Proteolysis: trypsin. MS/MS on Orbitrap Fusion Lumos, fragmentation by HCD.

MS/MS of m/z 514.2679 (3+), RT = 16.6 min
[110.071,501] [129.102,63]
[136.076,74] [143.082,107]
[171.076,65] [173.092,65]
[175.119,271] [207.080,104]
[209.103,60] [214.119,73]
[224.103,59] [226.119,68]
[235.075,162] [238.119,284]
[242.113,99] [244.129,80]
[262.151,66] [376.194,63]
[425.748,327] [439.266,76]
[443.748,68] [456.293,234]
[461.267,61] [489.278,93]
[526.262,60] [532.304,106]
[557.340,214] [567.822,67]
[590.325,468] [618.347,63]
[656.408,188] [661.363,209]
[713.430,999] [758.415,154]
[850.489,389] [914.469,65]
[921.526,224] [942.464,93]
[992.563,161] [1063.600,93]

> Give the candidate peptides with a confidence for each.
  M[Oxidation]SATAAAAHGVTPLAR | almost certain

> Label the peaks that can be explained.
110.071 (immonium H); 143.082 (int. AA); 171.076 (b2-CH4SO); 173.092 (int. AT); 175.119 (y1); 207.080 (a2); 209.103 (int. AH); 214.119 (int. AAA); 226.119 (int. ATA-H2O); 235.075 (b2); 242.113 (b3-CH4SO); 244.129 (int. ATA); 425.748 (y8(2+)); 439.266 (y4-NH3); 456.293 (y4); 461.267 (y9(2+)); 532.304 (y11(2+)); 557.340 (y5); 567.822 (y12(2+)); 618.347 (y13(2+)); 656.408 (y6); 713.430 (y7); 850.489 (y8); 921.526 (y9); 992.563 (y10); 1063.600 (y11)

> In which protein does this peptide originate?
acetyl-CoA C-acetyltransferase (O3P69_011092, A0AAW0STC3), residues 280 to 295.

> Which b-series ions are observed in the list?
b2.